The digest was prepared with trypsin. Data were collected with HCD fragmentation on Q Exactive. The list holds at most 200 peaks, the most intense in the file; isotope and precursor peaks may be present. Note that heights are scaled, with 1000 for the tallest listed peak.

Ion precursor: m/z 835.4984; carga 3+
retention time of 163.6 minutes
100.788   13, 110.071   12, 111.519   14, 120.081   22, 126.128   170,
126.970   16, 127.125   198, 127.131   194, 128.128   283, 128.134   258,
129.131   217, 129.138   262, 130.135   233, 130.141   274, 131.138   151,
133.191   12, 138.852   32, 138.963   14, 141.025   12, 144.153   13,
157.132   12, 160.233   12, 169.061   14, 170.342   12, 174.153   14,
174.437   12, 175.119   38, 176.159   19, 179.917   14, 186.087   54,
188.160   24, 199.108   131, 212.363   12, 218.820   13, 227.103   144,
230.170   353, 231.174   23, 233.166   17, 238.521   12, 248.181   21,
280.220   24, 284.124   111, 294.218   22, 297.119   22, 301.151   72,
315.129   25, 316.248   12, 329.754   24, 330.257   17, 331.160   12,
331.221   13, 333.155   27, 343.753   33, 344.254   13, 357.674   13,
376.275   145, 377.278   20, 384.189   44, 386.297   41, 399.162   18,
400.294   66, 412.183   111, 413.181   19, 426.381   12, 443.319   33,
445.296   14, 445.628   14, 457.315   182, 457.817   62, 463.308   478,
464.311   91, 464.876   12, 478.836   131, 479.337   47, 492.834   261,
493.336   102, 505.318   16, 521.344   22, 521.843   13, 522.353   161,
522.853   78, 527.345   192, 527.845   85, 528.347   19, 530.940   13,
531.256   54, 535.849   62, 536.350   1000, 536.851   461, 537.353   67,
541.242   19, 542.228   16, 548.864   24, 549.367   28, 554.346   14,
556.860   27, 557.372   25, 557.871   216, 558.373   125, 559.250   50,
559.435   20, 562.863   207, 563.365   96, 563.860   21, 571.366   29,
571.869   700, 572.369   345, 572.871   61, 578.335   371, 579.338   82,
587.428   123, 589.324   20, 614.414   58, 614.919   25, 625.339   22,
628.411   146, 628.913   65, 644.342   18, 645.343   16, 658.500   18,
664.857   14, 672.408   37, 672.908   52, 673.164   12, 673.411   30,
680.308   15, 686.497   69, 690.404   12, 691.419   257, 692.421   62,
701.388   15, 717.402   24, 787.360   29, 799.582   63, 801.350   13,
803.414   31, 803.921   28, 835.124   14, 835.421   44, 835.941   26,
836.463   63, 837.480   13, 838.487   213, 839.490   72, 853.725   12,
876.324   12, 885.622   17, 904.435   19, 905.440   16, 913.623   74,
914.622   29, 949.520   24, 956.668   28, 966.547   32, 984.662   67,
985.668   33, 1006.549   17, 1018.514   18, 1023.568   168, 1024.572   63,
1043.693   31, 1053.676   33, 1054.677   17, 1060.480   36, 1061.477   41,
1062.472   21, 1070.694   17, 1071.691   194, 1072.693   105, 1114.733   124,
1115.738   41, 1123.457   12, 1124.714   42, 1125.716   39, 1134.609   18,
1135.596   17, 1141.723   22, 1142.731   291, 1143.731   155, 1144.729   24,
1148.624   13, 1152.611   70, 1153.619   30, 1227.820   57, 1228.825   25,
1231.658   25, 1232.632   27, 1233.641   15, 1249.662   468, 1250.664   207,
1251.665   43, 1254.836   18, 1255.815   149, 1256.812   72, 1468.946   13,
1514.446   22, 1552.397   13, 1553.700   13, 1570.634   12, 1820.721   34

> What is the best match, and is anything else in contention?
(tmt)-K(tmt)VLNASAIPEGQFIDSK(tmt) [almost certain]

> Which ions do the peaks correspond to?
120.081 (imm. F); 126.128 (reporter); 127.125 (reporter); 127.131 (reporter); 128.128 (reporter); 128.134 (reporter); 129.131 (reporter); 129.138 (reporter); 130.135 (reporter); 130.141 (reporter); 131.138 (reporter); 186.087 (internal NA); 199.108 (internal PE-CO); 227.103 (internal PE); 230.170 (whole tag); 231.174 (whole tag iso1); 284.124 (internal PEG); 294.218 (b1++); 297.119 (internal EGQ-H2O); 315.129 (internal EGQ); 333.155 (internal GQF); 343.753 (b2++); 344.254 (b2++ iso1); 376.275 (y1+); 377.278 (y1+ iso1); 400.294 (b3++); 412.183 (internal PEGQ); 413.181 (internal PEGQ iso1); 445.296 (y2-H2O+); 457.315 (b4++); 457.817 (b4++ iso1); 463.308 (y2+); 464.311 (y2+ iso1); 492.834 (b5++); 493.336 (b5++ iso1); 527.345 (b6-H2O++); 527.845 (b6-H2O++ iso1); 528.347 (b6-H2O++ iso2); 536.350 (b6++); 536.851 (b6++ iso1); 537.353 (b6++ iso2); 559.250 (internal PEGQF); 559.435 (a1+); 562.863 (b7-H2O++); 563.365 (b7-H2O++ iso1); 563.860 (b7-H2O++ iso2); 571.869 (b7++); 572.369 (b7++ iso1); 572.871 (b7++ iso2); 578.335 (y3+); 579.338 (y3+ iso1); 587.428 (b1+); 625.339 (y9++); 628.411 (b8++); 628.913 (b8++ iso1); 658.500 (a2+); 673.411 (y4-H2O+); 686.497 (b2+); 691.419 (y4+); 692.421 (y4+ iso1); 717.402 (y11++); 799.582 (b3+); 838.487 (y5+); 839.490 (y5+ iso1); 885.622 (a4+); 913.623 (b4+); 914.622 (b4+ iso1); 949.520 (y6-NH3+); 956.668 (a5+); 966.547 (y6+); 984.662 (b5+); 985.668 (b5+ iso1); 1006.549 (y7-NH3+); 1023.568 (y7+); 1024.572 (y7+ iso1); 1043.693 (a6+); 1053.676 (b6-H2O+); 1054.677 (b6-H2O+ iso1); 1071.691 (b6+); 1072.693 (b6+ iso1); 1114.733 (a7+); 1115.738 (a7+ iso1); 1124.714 (b7-H2O+); 1125.716 (b7-H2O+ iso1); 1134.609 (y8-H2O+); 1135.596 (y8-H2O+ iso1); 1142.731 (b7+); 1143.731 (b7+ iso1); 1144.729 (b7+ iso2); 1152.611 (y8+); 1153.619 (y8+ iso1); 1227.820 (a8+); 1228.825 (a8+ iso1); 1231.658 (y9-H2O+); 1232.632 (y9-NH3+); 1233.641 (y9-NH3+ iso1); 1249.662 (y9+); 1250.664 (y9+ iso1); 1251.665 (y9+ iso2); 1255.815 (b8+); 1256.812 (b8+ iso1)

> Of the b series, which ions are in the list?
b1, b2, b3, b4, b5, b6, b7 and b8.